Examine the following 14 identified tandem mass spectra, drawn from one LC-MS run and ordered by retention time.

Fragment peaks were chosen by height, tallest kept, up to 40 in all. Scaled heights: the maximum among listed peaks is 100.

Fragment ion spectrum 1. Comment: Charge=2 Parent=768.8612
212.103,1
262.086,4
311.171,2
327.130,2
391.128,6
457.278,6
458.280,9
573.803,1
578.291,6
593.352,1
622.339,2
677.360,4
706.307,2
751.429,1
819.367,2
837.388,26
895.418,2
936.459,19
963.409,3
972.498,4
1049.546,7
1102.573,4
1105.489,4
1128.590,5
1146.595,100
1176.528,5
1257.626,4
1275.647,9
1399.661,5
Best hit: M(+15.99)NEPLVC(+57.02)VSTTNR
Probability correct: 0.99
PTMs: oxidation on M1 and carbamidomethylation on C7; Precursor error: +0.4 ppm; Bond coverage: 7 of 12; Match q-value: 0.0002
What each peak is:
b2: 262.086
b3-CH4SO: 327.130
b3: 391.128
y10 2+: 573.803
y5: 578.291
y6: 677.360
y7: 837.388
y8: 936.459
y9: 1049.546
y10-H2O: 1128.590
y10: 1146.595
y11-H2O: 1257.626
y11: 1275.647

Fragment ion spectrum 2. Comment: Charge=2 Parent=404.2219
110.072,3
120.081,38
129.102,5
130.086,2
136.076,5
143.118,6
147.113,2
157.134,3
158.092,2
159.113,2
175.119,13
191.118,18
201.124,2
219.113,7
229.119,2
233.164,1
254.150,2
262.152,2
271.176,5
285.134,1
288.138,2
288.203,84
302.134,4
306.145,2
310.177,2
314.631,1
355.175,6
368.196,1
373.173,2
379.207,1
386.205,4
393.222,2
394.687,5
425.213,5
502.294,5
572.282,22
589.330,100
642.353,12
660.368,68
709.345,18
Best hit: FASVDIR
Probability correct: 0.98
PTMs: none; Precursor error: +0.7 ppm; Bond coverage: 5 of 6; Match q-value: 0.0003
What each peak is:
imm F: 120.081
y1-NH3: 158.092
y1: 175.119
a2: 191.118
int DI-CO: 201.124
b2: 219.113
int DI: 229.119
y2-NH3: 271.176
b3-H2O: 288.138
y2: 288.203
int SVD: 302.134
b3: 306.145
int ASVD: 373.173
y3-NH3: 386.205
y4: 502.294
y5: 589.330
y6-H2O: 642.353
y6: 660.368

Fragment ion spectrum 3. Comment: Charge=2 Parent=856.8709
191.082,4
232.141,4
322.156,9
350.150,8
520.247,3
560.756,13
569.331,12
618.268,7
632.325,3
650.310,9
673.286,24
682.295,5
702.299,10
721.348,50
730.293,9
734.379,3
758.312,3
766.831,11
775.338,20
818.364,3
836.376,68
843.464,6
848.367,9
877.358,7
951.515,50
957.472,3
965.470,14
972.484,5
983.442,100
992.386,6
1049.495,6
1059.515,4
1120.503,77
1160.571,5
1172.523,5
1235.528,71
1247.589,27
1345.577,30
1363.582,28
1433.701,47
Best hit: YWQDHFDASTTEGR
Probability correct: 0.99
PTMs: none; Precursor error: +2.7 ppm; Bond coverage: 9 of 13; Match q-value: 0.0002
What each peak is:
y2: 232.141
a2: 322.156
b2: 350.150
y10 2+: 560.756
y11 2+: 618.268
y6: 650.310
y12-H2O 2+: 673.286
y12 2+: 682.295
a5: 702.299
y7: 721.348
b5: 730.293
y13-NH3 2+: 766.831
y13 2+: 775.338
y8-H2O: 818.364
y8: 836.376
b6: 877.358
y9: 983.442
b7: 992.386
y10: 1120.503
y11: 1235.528
y12-H2O: 1345.577
y12: 1363.582
Another precursor seems to contribute: MSGEC(+57.02)APNVSVSVSTSHTTISGGGSR, charge 3, m/z 855.73; its peaks: y6 520.247, y8 734.379, y10 972.484, y11 1059.515, y12 1160.571, y13 1247.589, y15 1433.701

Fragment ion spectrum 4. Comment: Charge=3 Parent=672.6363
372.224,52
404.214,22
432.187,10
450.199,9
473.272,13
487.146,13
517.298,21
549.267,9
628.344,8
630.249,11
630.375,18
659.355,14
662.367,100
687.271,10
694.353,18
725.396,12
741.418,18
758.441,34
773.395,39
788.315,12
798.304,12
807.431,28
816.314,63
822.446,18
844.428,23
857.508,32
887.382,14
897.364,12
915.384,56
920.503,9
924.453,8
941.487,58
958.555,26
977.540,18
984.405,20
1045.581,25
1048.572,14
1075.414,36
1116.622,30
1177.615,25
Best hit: FTDEHGEVC(+57.02)PANWTPGAK
Probability correct: 0.99
PTMs: carbamidomethylation on C9; Precursor error: +1.4 ppm; Bond coverage: 10 of 17; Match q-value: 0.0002
What each peak is:
y4: 372.224
y5: 473.272
b5: 630.249
y6: 659.355
b6: 687.271
y7: 773.395
a7: 788.315
b7-H2O: 798.304
b7: 816.314
y8: 844.428
b8-H2O: 897.364
b8: 915.384
y9-NH3: 924.453
y9: 941.487
b9: 1075.414
Another precursor seems to contribute: QPASTVQILGAEK, charge 2, m/z 671.37; its peaks: y4 404.214, y5 517.298, y7 758.441, y8 857.508, y9 958.555, y10 1045.581, y11 1116.622

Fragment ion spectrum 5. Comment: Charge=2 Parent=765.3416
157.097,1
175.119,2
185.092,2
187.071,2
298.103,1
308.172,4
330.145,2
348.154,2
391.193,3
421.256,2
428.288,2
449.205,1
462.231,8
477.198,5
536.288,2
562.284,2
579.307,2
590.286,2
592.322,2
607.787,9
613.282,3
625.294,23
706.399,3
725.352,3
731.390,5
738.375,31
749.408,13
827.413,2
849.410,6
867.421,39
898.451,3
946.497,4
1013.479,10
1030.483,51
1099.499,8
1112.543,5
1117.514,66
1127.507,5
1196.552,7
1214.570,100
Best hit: EGEPSYELYASER
Probability correct: 0.99
PTMs: none; Precursor error: +0.3 ppm; Bond coverage: 10 of 12; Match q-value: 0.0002
What each peak is:
int PS-CO: 157.097
y1: 175.119
int PS: 185.092
b2: 187.071
b3-H2O: 298.103
int PSY-H2O: 330.145
int PSY: 348.154
y3: 391.193
y4: 462.231
int EPSY: 477.198
int PSYEL: 590.286
y10 2+: 607.787
y5: 625.294
y6: 738.375
y7-H2O: 849.410
y7: 867.421
y8: 1030.483
y9-H2O: 1099.499
y9: 1117.514
y10-H2O: 1196.552
y10: 1214.570

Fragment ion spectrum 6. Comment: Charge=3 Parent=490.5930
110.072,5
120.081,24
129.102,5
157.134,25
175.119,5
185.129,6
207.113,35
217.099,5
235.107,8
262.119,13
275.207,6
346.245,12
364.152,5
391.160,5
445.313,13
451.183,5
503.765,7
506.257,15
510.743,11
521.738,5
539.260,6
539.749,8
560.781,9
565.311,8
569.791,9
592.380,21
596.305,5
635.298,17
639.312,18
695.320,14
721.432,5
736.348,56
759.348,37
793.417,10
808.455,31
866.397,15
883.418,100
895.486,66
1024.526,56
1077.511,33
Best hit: AIFNESSEFVAKK
Probability correct: 0.99
PTMs: none; Precursor error: +0.7 ppm; Bond coverage: 10 of 12; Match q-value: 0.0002
What each peak is:
imm F: 120.081
y1-H2O: 129.102
a2: 157.134
b2: 185.129
y2: 275.207
y3: 346.245
int SEF: 364.152
int FNE: 391.160
y4: 445.313
int SSEF: 451.183
y9-H2O 2+: 503.765
y10-H2O 2+: 560.781
y10 2+: 569.791
y5: 592.380
y6: 721.432
y7: 808.455
y8: 895.486
y9: 1024.526

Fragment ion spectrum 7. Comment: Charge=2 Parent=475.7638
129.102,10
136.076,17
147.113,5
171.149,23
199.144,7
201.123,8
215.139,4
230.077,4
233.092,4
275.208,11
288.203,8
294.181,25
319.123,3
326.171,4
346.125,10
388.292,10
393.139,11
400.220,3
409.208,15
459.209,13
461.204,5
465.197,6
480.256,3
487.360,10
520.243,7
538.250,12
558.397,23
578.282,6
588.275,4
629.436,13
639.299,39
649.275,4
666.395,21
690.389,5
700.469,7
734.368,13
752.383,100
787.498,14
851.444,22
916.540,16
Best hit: VVLTEDFK
Probability correct: 0.99
PTMs: none; Precursor error: +1.0 ppm; Bond coverage: 7 of 7; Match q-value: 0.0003
What each peak is:
y1-H2O: 129.102
y1: 147.113
a2: 171.149
b2: 199.144
int LT: 215.139
y2: 294.181
int TED: 346.125
y3: 409.208
int LTED: 459.209
y4-H2O: 520.243
y4: 538.250
y5: 639.299
y6-H2O: 734.368
y6: 752.383
y7: 851.444

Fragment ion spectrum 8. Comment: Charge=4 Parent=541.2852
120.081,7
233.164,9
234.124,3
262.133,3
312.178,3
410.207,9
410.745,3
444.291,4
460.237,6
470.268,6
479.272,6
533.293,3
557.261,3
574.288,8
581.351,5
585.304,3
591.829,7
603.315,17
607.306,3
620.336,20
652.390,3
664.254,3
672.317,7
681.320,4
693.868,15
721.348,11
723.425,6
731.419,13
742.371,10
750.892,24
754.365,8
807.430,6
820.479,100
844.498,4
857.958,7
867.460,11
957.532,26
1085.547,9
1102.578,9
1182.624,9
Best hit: VSNFTINFGPQHPAAHGVLR
Probability correct: 0.99
PTMs: none; Precursor error: -3.0 ppm; Bond coverage: 12 of 19; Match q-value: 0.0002
What each peak is:
imm F: 120.081
y8 2+: 410.745
y4: 444.291
y9 2+: 479.272
y5: 581.351
y11 2+: 591.829
y12 2+: 620.336
y6: 652.390
y13 2+: 693.868
y7: 723.425
y14-NH3 2+: 742.371
y14 2+: 750.892
y15 2+: 807.430
y8: 820.479
y16 2+: 857.958
y9: 957.532

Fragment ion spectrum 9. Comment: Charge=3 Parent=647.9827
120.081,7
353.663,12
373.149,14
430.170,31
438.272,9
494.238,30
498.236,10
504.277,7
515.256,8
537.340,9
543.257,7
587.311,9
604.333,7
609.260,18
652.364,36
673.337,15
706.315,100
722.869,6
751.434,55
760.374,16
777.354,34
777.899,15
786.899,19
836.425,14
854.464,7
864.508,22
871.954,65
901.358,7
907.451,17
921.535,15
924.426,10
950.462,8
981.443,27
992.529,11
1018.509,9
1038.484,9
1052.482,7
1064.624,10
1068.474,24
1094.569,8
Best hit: FKDEIGALSGFAPDSTMR
Probability correct: 0.90
PTMs: none; Precursor error: -2.0 ppm; Bond coverage: 7 of 17; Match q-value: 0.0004
What each peak is:
imm F: 120.081
y6 2+: 353.663
y4: 494.238
y5: 609.260
y6: 706.315
y7: 777.354
y8: 924.426
y9: 981.443
b10: 1018.509
y10: 1068.474

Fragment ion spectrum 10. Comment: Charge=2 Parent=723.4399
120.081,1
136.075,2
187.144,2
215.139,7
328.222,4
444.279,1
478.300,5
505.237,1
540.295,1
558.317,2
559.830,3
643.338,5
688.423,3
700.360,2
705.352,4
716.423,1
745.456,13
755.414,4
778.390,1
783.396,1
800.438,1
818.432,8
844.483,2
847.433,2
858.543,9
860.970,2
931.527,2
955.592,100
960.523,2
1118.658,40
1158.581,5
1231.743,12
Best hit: TLIYPLGSTIVLR
Probability correct: 0.99
PTMs: none; Precursor error: -0.1 ppm; Bond coverage: 5 of 12; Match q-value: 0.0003
What each peak is:
imm Y: 136.075
a2: 187.144
b2: 215.139
b3: 328.222
y9 2+: 478.300
y10 2+: 559.830
y7: 745.456
y8: 858.543
y9: 955.592
y10: 1118.658
y11: 1231.743

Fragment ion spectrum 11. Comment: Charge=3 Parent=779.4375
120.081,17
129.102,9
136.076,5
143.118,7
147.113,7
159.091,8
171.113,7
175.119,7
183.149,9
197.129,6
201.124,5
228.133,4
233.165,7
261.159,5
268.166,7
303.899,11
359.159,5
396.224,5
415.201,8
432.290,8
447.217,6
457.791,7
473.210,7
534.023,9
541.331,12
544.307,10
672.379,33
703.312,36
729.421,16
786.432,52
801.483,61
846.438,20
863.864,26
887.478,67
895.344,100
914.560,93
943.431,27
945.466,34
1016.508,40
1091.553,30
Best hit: FLKAELVLLAM(+15.99)GFTGPEATLAK
Probability correct: 0.90
PTMs: oxidation on M11; Precursor error: +1.9 ppm; Bond coverage: 9 of 21; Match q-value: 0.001
What each peak is:
imm F: 120.081
y1-H2O: 129.102
y1: 147.113
y2-NH3: 201.124
a2: 233.165
b2: 261.159
y4: 432.290
b8 2+: 457.791
b10-NH3 2+: 541.331
y7: 729.421
y8: 786.432
b7: 801.483
y9: 887.478
b8: 914.560
y11: 1091.553

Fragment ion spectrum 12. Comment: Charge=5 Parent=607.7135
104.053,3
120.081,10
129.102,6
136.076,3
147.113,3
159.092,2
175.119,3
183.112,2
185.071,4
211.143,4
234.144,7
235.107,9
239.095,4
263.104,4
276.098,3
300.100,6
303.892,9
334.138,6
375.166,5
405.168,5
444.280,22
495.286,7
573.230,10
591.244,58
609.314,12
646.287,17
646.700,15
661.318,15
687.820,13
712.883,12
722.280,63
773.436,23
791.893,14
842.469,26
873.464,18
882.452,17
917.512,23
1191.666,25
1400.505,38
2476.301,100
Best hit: KDMTDMLDFAALHNIKPM(+15.99)IELFPLSK
Probability correct: 0.90
PTMs: oxidation on M18; Precursor error: -2.2 ppm; Bond coverage: 8 of 25; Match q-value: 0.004
What each peak is:
imm M: 104.053
imm F: 120.081
y1-H2O: 129.102
y1: 147.113
y2: 234.144
int DFA: 334.138
b3: 375.166
y4: 444.280
b5-H2O: 573.230
b5: 591.244
y17 3+: 646.700
b6: 722.280
y13 2+: 773.436

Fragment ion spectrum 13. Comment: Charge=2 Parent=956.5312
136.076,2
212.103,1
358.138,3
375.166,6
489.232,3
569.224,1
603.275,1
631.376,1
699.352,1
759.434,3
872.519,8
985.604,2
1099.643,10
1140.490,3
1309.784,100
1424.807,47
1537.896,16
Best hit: NPYIDPINILQTEILR
Probability correct: 0.99
PTMs: none; Precursor error: +0.7 ppm; Bond coverage: 9 of 15; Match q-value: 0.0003
What each peak is:
imm Y: 136.076
b2: 212.103
b3-NH3: 358.138
b3: 375.166
int PYID: 489.232
b5: 603.275
y5: 631.376
y6: 759.434
y7: 872.519
y8: 985.604
y9: 1099.643
y11: 1309.784
y12: 1424.807
y13: 1537.896

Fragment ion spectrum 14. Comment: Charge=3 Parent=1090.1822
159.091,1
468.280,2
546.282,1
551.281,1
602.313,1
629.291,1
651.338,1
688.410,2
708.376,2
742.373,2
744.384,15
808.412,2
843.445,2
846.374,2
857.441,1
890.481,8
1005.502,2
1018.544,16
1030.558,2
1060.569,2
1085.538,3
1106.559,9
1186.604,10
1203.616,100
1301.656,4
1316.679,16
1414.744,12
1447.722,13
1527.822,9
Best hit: WDGPVQYEDETKELMMLPTDMALLWTR
Probability correct: 0.90
PTMs: none; Precursor error: -1.3 ppm; Bond coverage: 8 of 26; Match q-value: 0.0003
What each peak is:
imm W: 159.091
y10 2+: 602.313
int PTDMAL: 629.291
y5: 688.410
b7: 846.374
y7: 890.481
y8: 1005.502
y9: 1106.559
y10-NH3: 1186.604
y10: 1203.616
y11: 1316.679
y12: 1447.722

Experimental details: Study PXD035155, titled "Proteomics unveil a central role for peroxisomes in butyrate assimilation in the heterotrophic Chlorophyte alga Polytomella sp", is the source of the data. Sample organism: Polytomella sp. SAG 198.80. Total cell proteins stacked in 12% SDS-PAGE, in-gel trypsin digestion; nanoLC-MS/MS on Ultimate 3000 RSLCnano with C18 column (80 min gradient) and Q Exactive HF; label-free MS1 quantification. Recorded for this sample: strain: SAG 198.80; material: cells; medium: HBP medium with butyrate (1 gC/L); time: exponential growth phase. Proteins were cut into peptides with trypsin. Instrument for these spectra: Q Exactive HF.